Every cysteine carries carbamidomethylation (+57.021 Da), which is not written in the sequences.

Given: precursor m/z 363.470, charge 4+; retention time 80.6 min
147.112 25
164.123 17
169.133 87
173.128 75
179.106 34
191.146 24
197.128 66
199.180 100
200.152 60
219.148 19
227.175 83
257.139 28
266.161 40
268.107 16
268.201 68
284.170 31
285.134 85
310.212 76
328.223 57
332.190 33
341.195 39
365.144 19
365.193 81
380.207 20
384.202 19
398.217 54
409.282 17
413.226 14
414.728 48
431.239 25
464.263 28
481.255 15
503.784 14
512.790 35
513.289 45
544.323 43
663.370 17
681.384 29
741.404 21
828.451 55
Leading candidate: IITVPVFHLFHK
Posterior probability: 99%
Other contenders: none in contention
Modified residues: none; Molecular formula: C73H111N17O14; Theoretical neutral mass: 1449.8496 Da; Explained intensity: 70%; Bonds covered: 10 of 11; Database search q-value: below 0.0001
Fragment matches: 147.112 (y1), 169.133 (int VP-28), 197.128 (int VP), 199.180 (a2), 227.175 (b2), 257.139 (int FH-28), 266.161 (y2-18), 284.170 (y2), 285.134 (int FH), 310.212 (b3-18), 328.223 (b3), 341.195 (y5(2+)), 384.202 (int VFH), 398.217 (int FHL), 409.282 (b4-18), 413.226 (y3-18), 414.728 (y6(2+)), 431.239 (y3), 464.263 (y7(2+)), 481.255 (int PVFH), 512.790 (y8(2+)), 513.289 (y8(2+) iso1), 544.323 (y4), 681.384 (y5), 741.404 (int PVFHLF), 828.451 (y6)

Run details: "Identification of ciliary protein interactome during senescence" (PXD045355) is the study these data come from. Sample organism: Homo sapiens. Conditions of this sample: strain: RPTEC/TERT1; material: renal proximal tubular epithelial cells; genotype: APEX2 only; extract: streptavidin enrichment of biotinylated proteins. Protease for the digest: trypsin. Tandem mass spectra were obtained on Q Exactive.